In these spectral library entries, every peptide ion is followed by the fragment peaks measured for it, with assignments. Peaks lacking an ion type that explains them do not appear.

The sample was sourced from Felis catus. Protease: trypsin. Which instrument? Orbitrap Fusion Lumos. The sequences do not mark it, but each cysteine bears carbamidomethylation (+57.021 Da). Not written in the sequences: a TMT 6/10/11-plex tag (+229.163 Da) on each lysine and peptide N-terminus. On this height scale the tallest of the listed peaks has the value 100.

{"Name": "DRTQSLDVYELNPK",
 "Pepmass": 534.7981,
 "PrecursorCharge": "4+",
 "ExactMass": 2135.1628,
 "peak_mz": [1144.612,1045.544,832.425,775.405,718.863,709.857,654.342,587.369,572.811,563.811,523.276,473.327,376.275,237.167,230.169,228.134,136.075,102.054],
 "relInt": [6,9,4,10,100,3,52,9,63,6,84,74,33,23,14,4,21,5],
 "ann": ["b8","b7","b12++","b11++","b10++","b10-H2O++","b9++","y3","b8++","b8-H2O++","b7++","y2","y1","y2++","whole tag","internal LN","immonium Y","immonium E"]}
Assignment confidence: 0.99

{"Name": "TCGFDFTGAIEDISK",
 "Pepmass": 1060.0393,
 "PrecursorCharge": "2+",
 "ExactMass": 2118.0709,
 "peak_mz": [1656.763,1628.828,1543.686,1428.650,1424.746,1309.713,1299.620,1186.535,1162.645,1158.543,1115.500,1051.031,1004.573,957.431,933.543,820.460,810.362,802.446,695.339,691.417,667.341,576.389,548.267,520.274,491.247,480.152,463.306,463.251,376.275,331.216,303.222,230.169,120.080],
 "relInt": [9,7,32,9,8,27,16,24,16,9,22,24,10,20,19,20,99,8,18,24,18,58,18,5,15,8,42,11,36,26,14,100,5],
 "ann": ["b13","y13","b12","b11","y11","y10","b10","b9","y9","a9","b8","precursor-H2O++","y7","b6","y6","y5","b5","y5-H2O","b4","y4","a4","y3","b3","a3","b2","internal CGFD","y2","a2","y1","b1","a1","whole tag","immonium F"]}
Assignment confidence: 0.99

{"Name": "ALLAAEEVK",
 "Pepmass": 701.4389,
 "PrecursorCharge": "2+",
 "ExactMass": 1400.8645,
 "peak_mz": [1101.664,988.583,927.534,875.499,804.461,798.489,733.430,669.447,604.384,598.411,527.374,499.383,475.343,414.291,386.295,376.275,301.207,273.211,230.170],
 "relInt": [9,21,19,31,13,16,9,11,12,23,26,6,17,26,8,77,25,7,100],
 "ann": ["y8","y7","b7","y6","y5","b6","y4","b5","y3","b4","b3","a3","y2","b2","a2","y1","b1","a1","whole tag"]}
Assignment confidence: 0.99

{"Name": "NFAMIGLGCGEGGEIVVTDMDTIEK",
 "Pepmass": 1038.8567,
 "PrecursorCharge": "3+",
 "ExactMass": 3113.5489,
 "peak_mz": [1280.656,1181.588,1080.541,1033.566,976.545,965.514,863.462,834.473,806.441,778.445,719.450,693.358,665.365,618.398,562.318,505.317,491.280,376.275,244.092,230.169,218.059,217.081],
 "relInt": [37,67,40,46,72,35,85,22,100,19,41,87,17,24,79,92,13,65,16,44,15,16],
 "ann": ["y9","y8","y7","b8","b7","y6","b6","y5","b5","a5","y4","b4","a4","y3","b3","y2","b2","y1","internal GEG","whole tag","internal GC","internal TD"]}
Assignment confidence: 0.99